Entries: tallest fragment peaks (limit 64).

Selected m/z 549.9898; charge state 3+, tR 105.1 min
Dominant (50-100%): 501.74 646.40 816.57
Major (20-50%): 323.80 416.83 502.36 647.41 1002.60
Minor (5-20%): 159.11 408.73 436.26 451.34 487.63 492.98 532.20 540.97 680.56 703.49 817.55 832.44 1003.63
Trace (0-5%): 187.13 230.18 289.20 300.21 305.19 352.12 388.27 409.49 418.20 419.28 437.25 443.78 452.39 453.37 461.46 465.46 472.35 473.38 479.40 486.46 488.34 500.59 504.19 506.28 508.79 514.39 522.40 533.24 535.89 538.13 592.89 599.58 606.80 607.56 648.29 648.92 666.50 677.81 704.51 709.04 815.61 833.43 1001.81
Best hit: (+304.21)-VLGELWPLFGGR
ID confidence: 99%
Modified residues: a TMTpro tag on the N-terminus
Molecular formula: C73[13C]7H123N17[15N]2O18
Explained intensity: 72%
Bond coverage: 6 of 11
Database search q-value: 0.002
From protein: ATP-binding cassette sub-family D member 3 (ABCD3, P28288)
Residues: 485-496
Taxon: Homo sapiens
Precursor neutral mass: 1646.948 Da
Order not fixed by the main ion series: V1-E4, P7-L8, G11-R12
Peaks accounted for: 646.40 = y6; 501.74 = b6^2; 816.57 = b5; 323.80 = y6^2; 1002.60 = b6; 647.41 = y6 13C; 416.83 = y7^2; 703.49 = b4; 832.44 = y7; 817.55 = b5 13C; 436.26 = y4; 680.56 = b9^2; 1003.63 = b6 13C; 159.11 = Imm-W; 289.20 = y3; 473.38 = y8^2; 606.80 = b8^2; 437.25 = y4 13C; 833.43 = y7 13C; 704.51 = b4 13C; 419.28 = y4-NH3; 418.20 = y4-H2O; 709.04 = b10^2

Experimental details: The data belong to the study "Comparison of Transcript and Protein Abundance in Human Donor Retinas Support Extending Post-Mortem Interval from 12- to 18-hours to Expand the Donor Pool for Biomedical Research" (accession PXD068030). Species of origin: Homo sapiens. Experimental condition: material: retina (macular punch inferior to fovea); mixed in multiplex: post-mortem interval 12 h and 18 h, 7 donors; fraction: high pH fraction 40% acetonitrile. Digestion: trypsin. These are CID spectra acquired on Orbitrap Eclipse. Fragment masses are of low resolution, good to about 0.5 m/z.